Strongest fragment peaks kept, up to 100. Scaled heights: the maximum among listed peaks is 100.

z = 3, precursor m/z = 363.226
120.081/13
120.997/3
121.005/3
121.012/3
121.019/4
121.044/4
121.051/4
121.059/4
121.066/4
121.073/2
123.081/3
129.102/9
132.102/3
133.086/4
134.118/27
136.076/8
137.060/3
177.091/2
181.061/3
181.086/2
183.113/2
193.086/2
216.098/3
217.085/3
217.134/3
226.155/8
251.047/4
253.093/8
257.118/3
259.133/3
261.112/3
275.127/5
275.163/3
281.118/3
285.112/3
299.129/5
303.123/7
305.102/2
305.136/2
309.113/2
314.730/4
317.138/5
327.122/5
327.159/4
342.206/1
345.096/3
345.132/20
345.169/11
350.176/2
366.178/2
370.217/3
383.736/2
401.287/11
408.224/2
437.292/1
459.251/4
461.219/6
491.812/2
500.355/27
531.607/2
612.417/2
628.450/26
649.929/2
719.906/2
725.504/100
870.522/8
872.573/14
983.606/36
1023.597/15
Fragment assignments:
- 132.10: y1
- 401.29: y3
- 500.36: y4
- 628.45: y5
- 314.73: y5^2+
- 725.50: y6
- 872.57: y7
- 216.10: b2
- 983.61: y8-17
- 226.16: PK internal
- 120.08: Imm-F
Candidate sequences:
* SQFPKVRIL (prob. 99%)
Modified residues: none; Bonds covered: 6 of 8; Protein match: Polypeptide N-acetylgalactosaminyltransferase 5 (GALNT5, Q7Z7M9); Protein positions: 552-560; Protein's organism: Homo sapiens; Residues the ladder does not order: S1-Q2, R7-I8

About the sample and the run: Species sampled: Homo sapiens. Sample conditions: material: primary tumor tissue (colon); clinical group: colorectal adenocarcinoma; extract: HLA class I peptides (W6/32 immunoprecipitation). No protease was added before measurement. The peptides were measured on Orbitrap Ascend.